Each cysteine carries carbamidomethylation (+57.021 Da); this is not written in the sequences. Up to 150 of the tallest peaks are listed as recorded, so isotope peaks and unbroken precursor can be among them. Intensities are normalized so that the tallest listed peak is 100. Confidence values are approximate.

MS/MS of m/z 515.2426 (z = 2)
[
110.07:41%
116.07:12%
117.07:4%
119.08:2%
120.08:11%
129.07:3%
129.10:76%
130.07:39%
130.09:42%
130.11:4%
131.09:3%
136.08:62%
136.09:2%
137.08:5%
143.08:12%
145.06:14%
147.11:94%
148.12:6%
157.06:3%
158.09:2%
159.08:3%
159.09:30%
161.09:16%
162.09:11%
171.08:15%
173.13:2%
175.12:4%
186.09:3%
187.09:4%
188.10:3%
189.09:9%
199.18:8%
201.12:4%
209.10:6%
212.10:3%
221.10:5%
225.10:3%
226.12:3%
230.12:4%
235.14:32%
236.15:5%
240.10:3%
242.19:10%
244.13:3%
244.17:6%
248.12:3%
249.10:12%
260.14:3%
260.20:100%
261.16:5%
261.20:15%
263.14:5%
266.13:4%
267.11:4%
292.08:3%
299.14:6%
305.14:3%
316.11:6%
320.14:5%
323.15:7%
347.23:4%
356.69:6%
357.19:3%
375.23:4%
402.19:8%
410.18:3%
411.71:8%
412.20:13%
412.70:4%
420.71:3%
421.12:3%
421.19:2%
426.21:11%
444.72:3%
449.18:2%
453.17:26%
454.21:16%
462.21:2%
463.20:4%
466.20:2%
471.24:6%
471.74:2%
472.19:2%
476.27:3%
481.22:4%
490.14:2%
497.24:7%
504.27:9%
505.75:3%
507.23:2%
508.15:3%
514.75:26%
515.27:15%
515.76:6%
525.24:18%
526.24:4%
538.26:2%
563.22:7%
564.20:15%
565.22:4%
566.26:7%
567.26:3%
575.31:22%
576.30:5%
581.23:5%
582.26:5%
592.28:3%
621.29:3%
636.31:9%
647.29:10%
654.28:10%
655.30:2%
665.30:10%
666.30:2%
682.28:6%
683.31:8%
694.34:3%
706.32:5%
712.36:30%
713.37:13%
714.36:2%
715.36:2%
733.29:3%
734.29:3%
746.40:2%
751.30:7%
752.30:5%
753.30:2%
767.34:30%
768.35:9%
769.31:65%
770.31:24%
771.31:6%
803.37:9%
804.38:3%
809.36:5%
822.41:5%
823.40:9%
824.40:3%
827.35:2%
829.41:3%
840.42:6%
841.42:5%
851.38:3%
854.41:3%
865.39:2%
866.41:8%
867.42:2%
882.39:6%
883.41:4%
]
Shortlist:
1. YVMCESLK [secure, 99%]
Elemental formula: C44H72N10O14S2
Calculated mass: 1028.4671 Da
Precursor mass error: +3.5 ppm
Matched intensity: 36%
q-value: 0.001
Peak assignments: 147.11: y1 +K, 260.20: y2 +L, 347.23: y3 +S, 476.27: y4 +E, 636.31: y5 +C, 767.34: y6 +M, 866.41: y7 +V, 263.14: b2 +YV, 129.10: y1-H2O, 130.09: y1-NH3, 242.19: y2-H2O, 235.14: a2, 421.12: int MCE, 508.15: int MCES, 136.08: imm(Y), 130.11: y1-H2O isotope, 131.09: y1-NH3 isotope, 137.08: imm(Y) isotope, 148.12: y1 isotope, 236.15: a2 isotope, 261.20: y2 isotope, 768.35: y6 isotope, 867.42: y7 isotope

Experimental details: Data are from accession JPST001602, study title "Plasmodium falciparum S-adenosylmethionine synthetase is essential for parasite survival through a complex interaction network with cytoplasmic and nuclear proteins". The study characterises S-adenosylmethionine synthetase (PfSAMS) of Plasmodium falciparum with a conditional knockdown and proximity-dependent biotin identification (BioID). Parasite lines expressing PfSAMS fused to GFP-BirA were biotin-labelled, and biotinylated proteins from schizonts or gametocytes were enriched on streptavidin and compared with controls to define the PfSAMS interaction network. Conditions of this sample: organism: Plasmodium falciparum; strain: NF54; extract: streptavidin pull-down of biotinylated proteins; method: nanoLC-MS/MS Orbitrap Exploris 480 DDA positive mode. The protease used was trypsin. Precursors were fragmented using HCD.